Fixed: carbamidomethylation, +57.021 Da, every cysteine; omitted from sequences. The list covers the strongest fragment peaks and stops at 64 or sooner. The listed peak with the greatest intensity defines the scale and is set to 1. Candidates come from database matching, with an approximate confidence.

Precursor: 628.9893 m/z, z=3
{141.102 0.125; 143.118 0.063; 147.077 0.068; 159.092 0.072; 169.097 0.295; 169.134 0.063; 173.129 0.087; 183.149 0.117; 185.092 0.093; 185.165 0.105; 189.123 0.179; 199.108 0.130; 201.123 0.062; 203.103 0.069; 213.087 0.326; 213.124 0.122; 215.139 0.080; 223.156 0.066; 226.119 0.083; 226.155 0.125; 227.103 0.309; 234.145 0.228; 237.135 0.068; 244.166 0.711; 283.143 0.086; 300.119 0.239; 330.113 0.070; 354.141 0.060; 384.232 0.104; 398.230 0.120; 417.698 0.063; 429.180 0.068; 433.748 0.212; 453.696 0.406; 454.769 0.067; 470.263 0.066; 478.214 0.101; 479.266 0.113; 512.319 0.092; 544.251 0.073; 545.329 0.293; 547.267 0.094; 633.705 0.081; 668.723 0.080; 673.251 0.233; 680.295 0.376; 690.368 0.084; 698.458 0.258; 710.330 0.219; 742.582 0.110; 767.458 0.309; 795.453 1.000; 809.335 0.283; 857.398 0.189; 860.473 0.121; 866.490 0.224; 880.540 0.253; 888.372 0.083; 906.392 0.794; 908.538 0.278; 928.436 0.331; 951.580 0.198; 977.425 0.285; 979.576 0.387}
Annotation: {"y2": 244.166, "y5": 545.329, "y8": 860.473, "y9^2": 479.266, "b4": 547.267, "b5": 710.330, "b6": 857.398, "b7": 928.436, "y2-H2O": 226.155, "y9-H2O^2": 470.263, "a2": 283.143}
Best match: YFVHYFAPDSLSTIPK (fairly confident)
Modified residues: none
Molecular formula: C92H129N19O24
Error: +0.2 ppm
Intensity explained: 19%
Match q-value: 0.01
Protein match: Inter-alpha-trypsin inhibitor heavy chain H4 (ITIH4, Q3T052)
Species: Bos taurus
Order not shown by the fragments: Y1-H4, D9-L11, S12-I14, P15-K16

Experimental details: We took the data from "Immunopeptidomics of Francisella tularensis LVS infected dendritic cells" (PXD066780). Note that the peptides were measured with no protease digestion. Recorded on Q Exactive.